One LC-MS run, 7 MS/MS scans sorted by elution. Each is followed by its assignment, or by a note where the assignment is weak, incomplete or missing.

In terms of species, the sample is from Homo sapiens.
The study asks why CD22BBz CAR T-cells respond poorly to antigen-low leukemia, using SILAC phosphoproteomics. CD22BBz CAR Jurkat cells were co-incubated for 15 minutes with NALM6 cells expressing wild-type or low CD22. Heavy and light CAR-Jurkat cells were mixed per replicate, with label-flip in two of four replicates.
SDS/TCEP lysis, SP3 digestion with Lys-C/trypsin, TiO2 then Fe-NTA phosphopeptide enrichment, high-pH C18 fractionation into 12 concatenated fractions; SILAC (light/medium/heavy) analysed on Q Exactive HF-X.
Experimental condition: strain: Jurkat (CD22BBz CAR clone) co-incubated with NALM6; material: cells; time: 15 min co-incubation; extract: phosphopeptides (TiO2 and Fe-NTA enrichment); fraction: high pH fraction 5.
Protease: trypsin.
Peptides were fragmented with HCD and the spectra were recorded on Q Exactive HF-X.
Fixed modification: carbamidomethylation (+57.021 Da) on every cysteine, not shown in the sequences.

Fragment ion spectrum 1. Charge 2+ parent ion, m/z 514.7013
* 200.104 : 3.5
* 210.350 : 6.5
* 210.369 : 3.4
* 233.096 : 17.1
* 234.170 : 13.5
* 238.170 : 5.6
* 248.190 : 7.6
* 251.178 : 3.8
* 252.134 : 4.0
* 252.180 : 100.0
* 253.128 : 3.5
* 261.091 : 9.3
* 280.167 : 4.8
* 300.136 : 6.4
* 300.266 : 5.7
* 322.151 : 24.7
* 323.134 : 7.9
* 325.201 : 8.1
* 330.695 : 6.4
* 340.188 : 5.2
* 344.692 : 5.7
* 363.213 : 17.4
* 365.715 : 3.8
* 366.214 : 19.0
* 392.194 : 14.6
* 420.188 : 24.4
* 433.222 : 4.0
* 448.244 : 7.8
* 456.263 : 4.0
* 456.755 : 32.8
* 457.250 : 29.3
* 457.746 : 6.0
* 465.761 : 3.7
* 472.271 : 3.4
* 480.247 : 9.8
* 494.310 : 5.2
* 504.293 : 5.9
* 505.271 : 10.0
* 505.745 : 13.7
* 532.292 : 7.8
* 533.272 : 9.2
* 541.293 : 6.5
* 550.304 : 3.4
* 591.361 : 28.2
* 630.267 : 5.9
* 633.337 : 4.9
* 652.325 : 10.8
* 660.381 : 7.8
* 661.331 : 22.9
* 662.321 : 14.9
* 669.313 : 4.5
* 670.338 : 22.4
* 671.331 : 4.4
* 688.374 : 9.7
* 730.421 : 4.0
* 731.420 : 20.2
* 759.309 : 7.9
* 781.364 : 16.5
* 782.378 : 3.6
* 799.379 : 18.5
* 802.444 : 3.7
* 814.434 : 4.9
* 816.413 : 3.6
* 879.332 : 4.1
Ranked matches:
1. MEES[Phospho]FSSK[Label:2H(4)], very likely
Ions assigned: a2 (233.096), y2 (238.170), b2 (261.091), y3 (325.201), y4 (472.271), y5-H3PO4 (541.293), y6-H3PO4 (670.338), y7-H3PO4 (799.379), y7-H2O (879.332)

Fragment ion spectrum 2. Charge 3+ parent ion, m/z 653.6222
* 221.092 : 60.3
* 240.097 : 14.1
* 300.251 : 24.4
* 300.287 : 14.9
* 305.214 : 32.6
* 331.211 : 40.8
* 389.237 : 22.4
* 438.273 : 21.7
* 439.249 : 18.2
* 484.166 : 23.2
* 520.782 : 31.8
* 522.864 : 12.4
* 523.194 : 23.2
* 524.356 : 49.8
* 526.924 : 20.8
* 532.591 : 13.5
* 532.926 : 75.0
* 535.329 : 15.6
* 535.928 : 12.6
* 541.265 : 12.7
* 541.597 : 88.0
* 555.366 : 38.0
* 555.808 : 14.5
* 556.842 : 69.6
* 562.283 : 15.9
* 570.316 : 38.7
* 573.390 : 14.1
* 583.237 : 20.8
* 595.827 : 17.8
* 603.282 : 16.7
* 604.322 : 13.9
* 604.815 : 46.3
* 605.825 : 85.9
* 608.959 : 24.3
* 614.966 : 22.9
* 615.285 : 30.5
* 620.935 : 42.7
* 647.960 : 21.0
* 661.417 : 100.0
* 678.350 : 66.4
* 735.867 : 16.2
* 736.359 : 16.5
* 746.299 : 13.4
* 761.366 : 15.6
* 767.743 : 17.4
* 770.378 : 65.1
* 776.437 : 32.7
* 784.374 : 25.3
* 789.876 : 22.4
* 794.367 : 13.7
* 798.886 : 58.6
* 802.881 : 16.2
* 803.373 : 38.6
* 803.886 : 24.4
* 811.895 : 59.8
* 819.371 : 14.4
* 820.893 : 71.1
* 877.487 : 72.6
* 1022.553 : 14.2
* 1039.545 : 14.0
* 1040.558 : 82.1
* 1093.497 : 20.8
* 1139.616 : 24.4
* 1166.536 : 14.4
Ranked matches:
1. GYTS[Phospho]DSEVYTDHGR[Label:13C(6)]PGK[Label:2H(4)], near certain
Ions assigned: b2 (221.092), y3 (305.214), y6²⁺ (331.211), y8²⁺ (439.249), y9²⁺ (520.782), y5 (524.356), y10²⁺ (570.316), y6 (661.417), y12²⁺ (678.350), y13²⁺ (735.867), y14-H3PO4²⁺ (770.378), y7 (776.437), y14²⁺ (819.371), y15-H3PO4²⁺ (820.893), y8 (877.487), y9-H2O (1022.553), y9 (1040.558), y10 (1139.616)

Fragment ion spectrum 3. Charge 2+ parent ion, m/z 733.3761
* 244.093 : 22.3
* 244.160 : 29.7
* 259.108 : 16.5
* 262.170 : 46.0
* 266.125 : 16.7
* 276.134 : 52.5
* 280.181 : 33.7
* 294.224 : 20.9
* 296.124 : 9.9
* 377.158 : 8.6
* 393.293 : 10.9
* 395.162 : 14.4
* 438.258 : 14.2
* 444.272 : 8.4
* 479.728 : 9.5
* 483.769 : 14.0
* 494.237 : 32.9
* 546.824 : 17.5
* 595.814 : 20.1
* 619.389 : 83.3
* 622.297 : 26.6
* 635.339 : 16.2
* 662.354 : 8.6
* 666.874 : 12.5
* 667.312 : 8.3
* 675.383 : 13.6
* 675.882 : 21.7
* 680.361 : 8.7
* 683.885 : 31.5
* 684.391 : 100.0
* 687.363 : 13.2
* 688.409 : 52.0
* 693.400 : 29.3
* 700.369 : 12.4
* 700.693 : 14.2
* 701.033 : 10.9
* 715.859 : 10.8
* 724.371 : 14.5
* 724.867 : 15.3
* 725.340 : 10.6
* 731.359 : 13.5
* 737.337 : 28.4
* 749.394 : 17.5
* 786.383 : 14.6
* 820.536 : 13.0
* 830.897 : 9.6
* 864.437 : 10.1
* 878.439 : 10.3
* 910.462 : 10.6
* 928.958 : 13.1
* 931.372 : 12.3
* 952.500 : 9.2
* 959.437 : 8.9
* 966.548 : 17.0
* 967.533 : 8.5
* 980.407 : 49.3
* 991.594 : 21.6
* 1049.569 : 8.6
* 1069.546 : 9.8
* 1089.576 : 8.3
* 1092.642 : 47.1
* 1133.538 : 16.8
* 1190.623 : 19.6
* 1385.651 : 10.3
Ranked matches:
1. FQTGNK[Label:2H(4)]S[Phospho]PEVLR[Label:13C(6)], near certain
Ions assigned: b2-NH3 (259.108), b2 (276.134), y2 (294.224), y3 (393.293), y10-H3PO4²⁺ (546.824), y10²⁺ (595.814), y5 (619.389), b6-H2O (662.354), b6 (680.361), prec-H3PO4²⁺ (684.391), y6-H3PO4 (688.409), prec-H2O²⁺ (724.371), prec-NH3²⁺ (724.867), b7-H3PO4 (749.394), y6 (786.383), y7-H3PO4 (820.536), y9-H3PO4 (991.594), y9 (1089.576), y10-H3PO4 (1092.642), y10 (1190.623)

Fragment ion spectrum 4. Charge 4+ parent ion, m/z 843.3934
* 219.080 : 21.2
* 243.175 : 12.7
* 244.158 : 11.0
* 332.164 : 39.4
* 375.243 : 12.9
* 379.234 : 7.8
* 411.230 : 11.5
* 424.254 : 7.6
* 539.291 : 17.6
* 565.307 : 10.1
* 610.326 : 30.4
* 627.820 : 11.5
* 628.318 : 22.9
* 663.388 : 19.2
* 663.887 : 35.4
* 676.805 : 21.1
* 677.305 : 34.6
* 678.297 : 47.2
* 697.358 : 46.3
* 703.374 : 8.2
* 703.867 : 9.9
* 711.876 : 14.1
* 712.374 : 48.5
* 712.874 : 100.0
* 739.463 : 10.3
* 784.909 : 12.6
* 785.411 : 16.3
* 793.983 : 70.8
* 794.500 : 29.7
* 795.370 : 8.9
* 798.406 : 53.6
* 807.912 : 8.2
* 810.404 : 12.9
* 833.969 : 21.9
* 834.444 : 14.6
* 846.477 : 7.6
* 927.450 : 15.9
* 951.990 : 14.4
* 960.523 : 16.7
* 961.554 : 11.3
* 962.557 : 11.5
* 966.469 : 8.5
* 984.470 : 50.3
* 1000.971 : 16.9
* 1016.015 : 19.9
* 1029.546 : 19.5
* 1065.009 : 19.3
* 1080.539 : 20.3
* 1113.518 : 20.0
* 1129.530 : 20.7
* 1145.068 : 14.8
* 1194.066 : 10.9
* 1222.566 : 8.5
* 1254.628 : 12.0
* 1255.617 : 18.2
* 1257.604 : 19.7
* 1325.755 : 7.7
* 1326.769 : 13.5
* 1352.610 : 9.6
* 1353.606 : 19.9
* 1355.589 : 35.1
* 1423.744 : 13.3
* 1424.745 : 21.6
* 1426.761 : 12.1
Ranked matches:
1. SDSIR[Label:13C(6)]PALNS[Phospho]PVER[Label:13C(6)]PSSDQEEGETSAQTER[Label:13C(6)], very likely
Ions assigned: y3 (411.230), y4 (539.291), b5 (565.307), y5 (610.326), y12-H2O²⁺ (676.805), y12-NH3²⁺ (677.305), y6 (697.358), y7 (798.406), b14²⁺ (807.912), b8 (846.477), y8 (927.450), b18-H3PO4²⁺ (951.990), b9 (960.523), y9-H2O (966.469), y9 (984.470), b18²⁺ (1000.971), b19-H3PO4²⁺ (1016.015), b10-H3PO4 (1029.546), b19²⁺ (1065.009), b20-H3PO4²⁺ (1080.539), y10 (1113.518), b20²⁺ (1129.530), b21-H3PO4²⁺ (1145.068), b22²⁺ (1222.566), y12-H2O (1352.610)

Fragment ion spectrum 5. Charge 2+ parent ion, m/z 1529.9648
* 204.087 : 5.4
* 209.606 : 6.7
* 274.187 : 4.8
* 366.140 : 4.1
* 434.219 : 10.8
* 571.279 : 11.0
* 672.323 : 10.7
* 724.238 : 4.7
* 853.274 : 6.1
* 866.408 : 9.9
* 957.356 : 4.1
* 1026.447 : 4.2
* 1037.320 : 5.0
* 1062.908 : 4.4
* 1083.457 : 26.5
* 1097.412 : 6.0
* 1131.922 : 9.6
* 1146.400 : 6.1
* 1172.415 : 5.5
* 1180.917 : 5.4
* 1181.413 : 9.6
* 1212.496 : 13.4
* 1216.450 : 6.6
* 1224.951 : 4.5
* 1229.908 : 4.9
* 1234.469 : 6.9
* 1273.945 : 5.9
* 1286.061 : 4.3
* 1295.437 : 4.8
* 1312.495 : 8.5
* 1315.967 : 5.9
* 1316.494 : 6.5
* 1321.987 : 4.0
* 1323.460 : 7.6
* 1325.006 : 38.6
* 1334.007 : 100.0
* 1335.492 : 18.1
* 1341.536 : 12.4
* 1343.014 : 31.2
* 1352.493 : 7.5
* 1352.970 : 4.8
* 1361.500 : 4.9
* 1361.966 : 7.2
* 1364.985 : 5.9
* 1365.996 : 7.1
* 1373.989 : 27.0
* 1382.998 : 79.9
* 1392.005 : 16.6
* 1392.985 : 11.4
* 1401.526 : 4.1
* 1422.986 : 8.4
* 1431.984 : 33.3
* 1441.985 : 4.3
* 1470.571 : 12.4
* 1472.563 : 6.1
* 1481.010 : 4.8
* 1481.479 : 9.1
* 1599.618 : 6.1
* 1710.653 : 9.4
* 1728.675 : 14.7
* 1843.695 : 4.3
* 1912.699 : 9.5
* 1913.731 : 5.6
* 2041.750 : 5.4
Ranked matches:
1. AFGES[Phospho]S[Phospho]T[Phospho]ES[Phospho]DEEEEEGCGHTHCVR, very likely
Ions assigned: y2 (274.187), y3 (434.219), y4 (571.279), y5 (672.323), y7 (866.408), y8 (1026.447), y9 (1083.457), y10 (1212.496), y11 (1341.536), y12 (1470.571), y13 (1599.618), y14-H2O (1710.653), y14 (1728.675), y15 (1843.695), y16-H3PO4 (1912.699), y17-H3PO4 (2041.750)

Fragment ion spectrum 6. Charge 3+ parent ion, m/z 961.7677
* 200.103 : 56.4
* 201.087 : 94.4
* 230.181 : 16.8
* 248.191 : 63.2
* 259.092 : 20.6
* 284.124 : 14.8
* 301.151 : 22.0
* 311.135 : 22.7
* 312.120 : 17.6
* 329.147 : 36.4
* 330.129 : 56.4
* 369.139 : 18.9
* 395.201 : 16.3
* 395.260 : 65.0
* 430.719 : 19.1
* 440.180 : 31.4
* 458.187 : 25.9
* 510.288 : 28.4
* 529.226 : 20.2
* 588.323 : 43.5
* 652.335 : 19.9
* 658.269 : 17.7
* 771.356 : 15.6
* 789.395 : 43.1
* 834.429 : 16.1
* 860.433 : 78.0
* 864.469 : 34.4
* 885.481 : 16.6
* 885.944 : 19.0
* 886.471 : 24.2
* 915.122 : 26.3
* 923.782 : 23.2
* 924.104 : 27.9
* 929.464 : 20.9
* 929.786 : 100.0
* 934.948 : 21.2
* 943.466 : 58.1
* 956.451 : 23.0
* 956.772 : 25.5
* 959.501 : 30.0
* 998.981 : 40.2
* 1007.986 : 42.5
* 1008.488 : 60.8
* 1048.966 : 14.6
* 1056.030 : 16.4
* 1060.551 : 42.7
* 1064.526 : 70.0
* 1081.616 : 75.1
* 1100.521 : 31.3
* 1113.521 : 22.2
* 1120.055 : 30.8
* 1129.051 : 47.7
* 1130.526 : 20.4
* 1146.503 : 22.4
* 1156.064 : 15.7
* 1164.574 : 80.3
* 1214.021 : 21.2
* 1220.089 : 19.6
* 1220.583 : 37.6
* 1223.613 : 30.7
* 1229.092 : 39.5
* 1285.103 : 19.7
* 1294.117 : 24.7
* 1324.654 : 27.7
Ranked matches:
1. GAAEEAELEDS[Phospho]DDEEK[Label:2H(4)]PVK[Label:2H(4)]QDDFPK[Label:2H(4)], near certain
Ions assigned: b3 (200.103), int AE (201.087), y2-H2O (230.181), y2 (248.191), int EE (259.092), a4 (301.151), b4-H2O (311.135), int AEE-H2O (312.120), b4 (329.147), int AEE (330.129), y3 (395.260), b5-H2O (440.180), b5 (458.187), y4 (510.288), b6 (529.226), b7 (658.269), b8 (771.356), y15-H3PO4²⁺ (885.944), y15²⁺ (934.948), y16-H3PO4²⁺ (943.466), y17-H3PO4²⁺ (1007.986), y17-H3PO4²⁺ isotope (1008.488), y18-H3PO4²⁺ (1064.526), y9 (1081.616), y18²⁺ (1113.521), y19-H3PO4²⁺ (1129.051), y20-H3PO4²⁺ (1164.574), y21-H3PO4²⁺ (1229.092)

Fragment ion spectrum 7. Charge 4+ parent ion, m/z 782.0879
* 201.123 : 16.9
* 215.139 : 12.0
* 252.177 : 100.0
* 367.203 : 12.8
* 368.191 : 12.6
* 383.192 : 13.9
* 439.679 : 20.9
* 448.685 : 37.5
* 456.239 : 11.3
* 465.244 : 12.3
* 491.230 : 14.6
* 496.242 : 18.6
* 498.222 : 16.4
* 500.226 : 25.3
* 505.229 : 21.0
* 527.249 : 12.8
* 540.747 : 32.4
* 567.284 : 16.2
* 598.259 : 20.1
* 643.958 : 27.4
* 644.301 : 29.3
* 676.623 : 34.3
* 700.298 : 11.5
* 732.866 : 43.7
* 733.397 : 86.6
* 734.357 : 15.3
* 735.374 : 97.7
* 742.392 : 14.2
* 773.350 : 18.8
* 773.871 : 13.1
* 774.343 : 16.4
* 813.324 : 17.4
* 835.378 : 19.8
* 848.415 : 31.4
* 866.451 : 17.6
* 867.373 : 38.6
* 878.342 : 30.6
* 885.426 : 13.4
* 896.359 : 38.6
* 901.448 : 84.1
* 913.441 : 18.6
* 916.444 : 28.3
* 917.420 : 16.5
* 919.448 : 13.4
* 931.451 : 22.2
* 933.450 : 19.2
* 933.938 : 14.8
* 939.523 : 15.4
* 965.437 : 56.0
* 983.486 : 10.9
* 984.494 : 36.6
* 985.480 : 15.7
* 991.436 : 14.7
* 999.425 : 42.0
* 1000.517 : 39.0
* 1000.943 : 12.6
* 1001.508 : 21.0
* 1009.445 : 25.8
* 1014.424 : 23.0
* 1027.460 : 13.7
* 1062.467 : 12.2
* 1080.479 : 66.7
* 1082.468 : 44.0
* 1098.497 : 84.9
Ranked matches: unidentified